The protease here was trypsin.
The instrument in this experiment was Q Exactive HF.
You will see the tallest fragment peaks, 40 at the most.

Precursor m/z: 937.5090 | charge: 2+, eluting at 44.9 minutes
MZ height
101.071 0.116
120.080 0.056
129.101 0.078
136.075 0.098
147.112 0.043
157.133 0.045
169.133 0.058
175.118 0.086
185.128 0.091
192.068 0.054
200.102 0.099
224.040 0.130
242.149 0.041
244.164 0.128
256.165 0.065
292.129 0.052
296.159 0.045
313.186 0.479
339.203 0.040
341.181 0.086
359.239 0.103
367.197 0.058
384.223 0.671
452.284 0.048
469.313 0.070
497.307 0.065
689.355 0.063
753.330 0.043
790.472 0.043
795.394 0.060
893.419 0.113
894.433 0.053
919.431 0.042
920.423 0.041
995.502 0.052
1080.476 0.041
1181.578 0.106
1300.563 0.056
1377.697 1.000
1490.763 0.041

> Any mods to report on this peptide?
Nope.

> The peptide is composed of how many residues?
Residues: 18.

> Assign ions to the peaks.
175.118 y1 +R | 359.239 y3 +IA | 795.394 y7 | 1181.578 y11 | 1377.697 y13 +PV | 689.355 y13++ | 185.128 b2 +AL | 313.186 b3 +Q | 384.223 b4 +A | 497.307 b5 +I | 296.159 b3-NH3 | 367.197 b4-NH3 | 157.133 a2 | 469.313 a5 | 200.102 int QA | 242.149 int LQ | 101.071 imm(Q) | 136.075 imm(Y)

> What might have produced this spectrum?
ALQAIPVGETVSYADIAR, probability 99%

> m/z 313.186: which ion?
The identity of the m/z 313.186 peak is b3: the first 3 residues (ALQ), charge 1+.

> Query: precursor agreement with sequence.
theoretical_mz=937.5045; error=+4.8 ppm.

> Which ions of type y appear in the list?
y1, y3, y7, y11 and y13.